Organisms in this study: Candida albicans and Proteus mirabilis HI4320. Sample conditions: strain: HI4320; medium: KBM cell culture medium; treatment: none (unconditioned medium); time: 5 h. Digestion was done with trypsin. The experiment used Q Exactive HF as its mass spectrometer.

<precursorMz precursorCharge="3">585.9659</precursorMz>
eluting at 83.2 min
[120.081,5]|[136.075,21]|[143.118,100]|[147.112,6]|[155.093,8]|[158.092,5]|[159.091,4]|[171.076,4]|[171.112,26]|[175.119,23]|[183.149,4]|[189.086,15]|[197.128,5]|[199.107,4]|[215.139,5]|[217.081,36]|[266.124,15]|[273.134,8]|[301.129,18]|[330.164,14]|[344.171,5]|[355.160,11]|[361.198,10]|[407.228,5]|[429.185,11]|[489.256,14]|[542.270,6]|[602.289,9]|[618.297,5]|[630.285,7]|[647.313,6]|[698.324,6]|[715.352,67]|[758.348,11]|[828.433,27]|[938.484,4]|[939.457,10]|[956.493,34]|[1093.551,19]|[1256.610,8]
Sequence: AVSEIYHQLPEQWR
Conf.: 99%
Also possible: none close
PTMs: none
Precursor error: +1.1 ppm
Explained intensity: 87%
Backbone bonds with an ion: 10 of 13
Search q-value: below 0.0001
Protein: NADP-dependent L-serine/L-allo-threonine dehydrogenase (ydfG, B4EVX9)
Residues: 60-73
Organism: Proteus mirabilis
Precursor neutral mass: 1754.876 Da
Peaks accounted for:
  175.119 y_1
  361.198 y_2
  489.256 y_3
  618.297 y_4
  715.352 y_5
  828.433 y_6
  956.493 y_7
  1093.551 y_8
  1256.610 y_9
  171.112 b_2
  158.092 y_1-17
  344.171 y_2-17
  698.324 y_5-17
  938.484 y_7-18
  939.457 y_7-17
  143.118 a_2
  189.086 internal SE-28
  217.081 internal SE
  266.124 internal HQ
  273.134 internal YH-28
  301.129 internal YH
  330.164 internal SEI
  355.160 internal PEQ
  429.185 internal YHQ
  542.270 internal IYHQ
  136.075 imm. Y
  159.091 imm. W